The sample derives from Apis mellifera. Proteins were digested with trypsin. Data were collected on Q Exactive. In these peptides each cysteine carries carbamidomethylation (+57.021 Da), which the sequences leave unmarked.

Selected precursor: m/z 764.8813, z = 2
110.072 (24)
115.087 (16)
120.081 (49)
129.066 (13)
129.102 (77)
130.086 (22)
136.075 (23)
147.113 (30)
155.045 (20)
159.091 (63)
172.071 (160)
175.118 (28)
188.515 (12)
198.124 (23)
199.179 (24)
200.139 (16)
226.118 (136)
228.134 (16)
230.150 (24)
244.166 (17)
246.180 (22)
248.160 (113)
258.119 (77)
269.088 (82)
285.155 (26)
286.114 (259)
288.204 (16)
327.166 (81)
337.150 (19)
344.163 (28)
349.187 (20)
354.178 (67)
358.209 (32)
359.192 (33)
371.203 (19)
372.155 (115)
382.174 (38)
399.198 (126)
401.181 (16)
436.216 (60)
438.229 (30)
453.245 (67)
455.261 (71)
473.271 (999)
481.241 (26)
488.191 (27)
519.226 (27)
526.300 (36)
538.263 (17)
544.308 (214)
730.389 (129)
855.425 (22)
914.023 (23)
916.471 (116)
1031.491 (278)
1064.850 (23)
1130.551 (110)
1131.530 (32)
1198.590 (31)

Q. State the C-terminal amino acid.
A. Lysine, written K.

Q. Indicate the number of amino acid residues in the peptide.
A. The peptide is 13 residues long.

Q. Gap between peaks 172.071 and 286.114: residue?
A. The observed gap, 114.043, agrees with the residue mass of asparagine (N), 114.043.

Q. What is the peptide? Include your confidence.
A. NGNLVDWWAPQTK
Probability: 99%
Alternatives: none

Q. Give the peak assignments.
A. 147.113 y1, 248.160 y2, 473.271 y4, 544.308 y5, 730.389 y6, 916.471 y7, 1031.491 y8, 1130.551 y9, 172.071 b2, 286.114 b3, 399.198 b4, 129.102 y1-H2O, 130.086 y1-NH3, 230.150 y2-H2O, 358.209 y3-H2O, 359.192 y3-NH3, 455.261 y4-H2O, 526.300 y5-H2O, 155.045 b2-NH3, 269.088 b3-NH3, 382.174 b4-NH3, 481.241 b5-NH3, 258.119 a3, 371.203 a4, 198.124 internal PQ-CO, 200.139 internal NL-CO, 226.118 internal PQ, 228.134 internal NL, 285.155 internal GNL, 327.166 internal PQT, 401.181 internal VDW, 488.191 internal DWW, 159.091 immonium W

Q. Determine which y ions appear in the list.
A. y1, y2, y4, y5, y6, y7, y8 and y9.